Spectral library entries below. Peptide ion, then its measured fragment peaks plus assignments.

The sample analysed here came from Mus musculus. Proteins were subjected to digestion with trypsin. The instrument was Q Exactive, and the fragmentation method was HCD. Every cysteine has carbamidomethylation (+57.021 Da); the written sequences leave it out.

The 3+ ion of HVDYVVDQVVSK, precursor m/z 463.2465
101.0713 (int. 0.105) (imm. Q)
102.0558 (int. 0.124)
110.0719 (int. 0.981) (imm. H)
116.0709 (int. 0.215)
120.0814 (int. 0.923)
127.0509 (int. 0.283)
129.1027 (int. 0.574) (y1-H2O)
130.0872 (int. 0.126) (y1-NH3)
133.0861 (int. 0.110)
136.0760 (int. 0.717) (imm. Y)
147.1134 (int. 0.425) (y1)
161.0922 (int. 0.109)
171.1499 (int. 0.483)
175.1196 (int. 0.700)
177.1036 (int. 0.198)
185.0935 (int. 0.089)
189.0874 (int. 0.093)
199.1448 (int. 0.245)
199.1810 (int. 0.531)
201.1236 (int. 0.372)
209.1401 (int. 0.206) (a2)
215.1397 (int. 0.096)
229.1189 (int. 0.214)
234.1448 (int. 0.362) (y2)
237.1348 (int. 0.329) (b2)
244.0927 (int. 0.356)
263.1403 (int. 0.232)
272.1357 (int. 0.098)
289.1629 (int. 0.218)
290.1141 (int. 1.000)
318.1082 (int. 0.125)
333.2136 (int. 0.218) (y3)
334.1526 (int. 0.256) (b3-H2O)
343.1639 (int. 0.357) (internal VDQ)
352.1620 (int. 0.279) (b3)
370.1973 (int. 0.211)
375.2047 (int. 0.091)
392.1614 (int. 0.099)
402.2473 (int. 0.613)
421.1880 (int. 0.091)
427.1488 (int. 0.343)
480.2754 (int. 0.097)
487.2309 (int. 0.254) (a4)
515.2263 (int. 0.807) (b4)
529.7867 (int. 0.225)
544.7915 (int. 0.111)
549.3117 (int. 0.279)
579.8079 (int. 0.987)
581.2181 (int. 0.236)
586.2991 (int. 0.208) (a5)
592.8129 (int. 0.089)
601.3402 (int. 0.122)
606.3356 (int. 0.607)
614.2925 (int. 0.545) (b5)
627.3407 (int. 0.089)
636.3496 (int. 0.249)
636.8451 (int. 0.415)
644.8546 (int. 0.276)
675.3685 (int. 0.414) (y6)
696.3556 (int. 0.327)
728.2841 (int. 0.966)
738.3907 (int. 0.367)
774.4332 (int. 0.233) (y7)
825.4073 (int. 0.107)
Conf.: 99%

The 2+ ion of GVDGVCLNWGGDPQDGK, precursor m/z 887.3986
129.1021 (int. 0.092) (a2)
136.0758 (int. 0.171)
147.1121 (int. 0.110) (y1)
192.1931 (int. 0.077)
192.3500 (int. 0.083)
195.3388 (int. 0.078)
225.0320 (int. 0.079)
283.1439 (int. 0.131)
329.1459 (int. 0.106) (b4)
331.9409 (int. 0.086)
363.5272 (int. 0.094)
388.1650 (int. 0.098) (internal CLN)
400.2223 (int. 0.126)
526.2617 (int. 0.123) (y5-H2O)
544.2738 (int. 1.000) (y5)
572.1353 (int. 0.127)
585.3589 (int. 0.369)
586.3738 (int. 0.131)
716.3240 (int. 0.145) (y7)
773.3482 (int. 0.446) (y8)
959.4193 (int. 0.141) (y9)
1073.4694 (int. 0.223) (y10)
1074.0573 (int. 0.119)
1186.5527 (int. 0.176) (y11)
1213.4974 (int. 0.132) (b12-NH3)
1346.5955 (int. 0.416) (y12)
Conf.: 99%

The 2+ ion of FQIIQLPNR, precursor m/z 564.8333
84.0454 (int. 0.018) (imm. Q-NH3)
86.0972 (int. 0.565) (imm. L/I)
87.0563 (int. 0.021) (imm. N)
92.3295 (int. 0.066)
99.0450 (int. 0.053)
104.0539 (int. 0.024)
120.0724 (int. 0.022)
120.0750 (int. 0.017)
120.0813 (int. 0.877) (imm. F)
157.1342 (int. 0.137)
158.0931 (int. 0.020) (y1-NH3)
160.0426 (int. 0.021)
162.0920 (int. 0.039)
165.1028 (int. 0.263)
167.0823 (int. 0.038)
169.1342 (int. 0.057)
175.1194 (int. 0.142) (y1)
185.0928 (int. 0.082)
185.1290 (int. 0.041)
197.1290 (int. 0.065)
199.1811 (int. 0.039)
207.0937 (int. 0.016)
207.1133 (int. 0.543)
219.1496 (int. 0.020)
233.0961 (int. 0.147)
235.1080 (int. 0.239)
242.0826 (int. 0.044)
242.1508 (int. 0.065) (internal QI)
243.0813 (int. 0.064)
246.1570 (int. 0.102)
248.1393 (int. 0.021) (a2)
259.1085 (int. 0.143) (b2-NH3)
261.0911 (int. 0.164)
272.1363 (int. 0.017) (y2-NH3)
276.1349 (int. 0.564) (b2)
286.1209 (int. 0.098)
314.1174 (int. 0.173)
332.1285 (int. 0.216)
342.7078 (int. 0.097)
355.2330 (int. 0.043) (internal QII)
369.1896 (int. 0.092) (y3-NH3)
386.2154 (int. 0.188) (y3)
389.2181 (int. 0.098) (b3)
399.2072 (int. 0.043)
439.2596 (int. 0.017)
451.2308 (int. 0.022)
482.2918 (int. 0.048)
488.2849 (int. 0.059)
499.3010 (int. 0.099) (y4)
587.3591 (int. 0.024)
610.3352 (int. 0.023) (y5-NH3)
627.3598 (int. 0.242) (y5)
666.3937 (int. 0.016)
667.3795 (int. 0.018)
679.3376 (int. 0.071)
684.4054 (int. 1.000)
740.4426 (int. 0.374) (y6)
794.3698 (int. 0.314)
797.4868 (int. 0.049)
853.5263 (int. 0.469) (y7)
868.5233 (int. 0.100)
893.4395 (int. 0.171)
942.5071 (int. 0.023)
964.5577 (int. 0.054) (y8-NH3)
Conf.: 99%

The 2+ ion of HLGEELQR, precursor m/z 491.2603
70.0659 (int. 0.102)
72.0815 (int. 0.094)
74.0609 (int. 0.077)
74.4988 (int. 0.020)
84.0449 (int. 0.024) (imm. E-H2O)
84.0815 (int. 0.037)
86.0971 (int. 0.343) (imm. L/I)
92.2999 (int. 0.019)
92.3046 (int. 0.020)
101.0717 (int. 0.028) (imm. Q)
101.1629 (int. 0.016)
102.0555 (int. 0.018) (imm. E)
104.0533 (int. 0.024)
110.0718 (int. 1.000) (imm. H)
110.0775 (int. 0.023)
112.0878 (int. 0.017) (imm. R-NH3)
114.0919 (int. 0.113)
121.9139 (int. 0.017)
129.1027 (int. 0.040)
130.0863 (int. 0.022)
136.0758 (int. 0.037)
138.0662 (int. 0.087)
139.2458 (int. 0.017)
147.1129 (int. 0.039)
173.0927 (int. 0.024)
173.1282 (int. 0.036)
175.1192 (int. 0.198) (y1)
178.1338 (int. 0.091)
184.2953 (int. 0.017)
199.1799 (int. 0.118)
206.1290 (int. 0.067)
223.1554 (int. 0.587) (a2)
226.1190 (int. 0.023)
235.1199 (int. 0.031)
246.1560 (int. 0.027)
251.1505 (int. 0.502) (b2)
258.1438 (int. 0.028)
283.1337 (int. 0.124)
284.0000 (int. 0.030)
290.1622 (int. 0.029) (b3-H2O)
299.1046 (int. 0.160)
301.1423 (int. 0.033)
303.1400 (int. 0.019)
316.1100 (int. 0.085)
341.6868 (int. 0.041)
346.6801 (int. 0.030)
378.0649 (int. 0.071)
379.1151 (int. 0.058)
381.2066 (int. 0.029)
395.0666 (int. 0.126)
396.0707 (int. 0.146)
416.2623 (int. 0.031) (y3)
426.2459 (int. 0.019)
433.7273 (int. 0.024)
482.2530 (int. 0.042) (parent-H2O(2+))
523.3024 (int. 0.025)
545.3055 (int. 0.134) (y4)
549.2858 (int. 0.025)
554.3047 (int. 0.022)
607.2465 (int. 0.025)
641.3029 (int. 0.148)
731.3676 (int. 0.785) (y6)
844.4520 (int. 0.295) (y7)
Conf.: 98%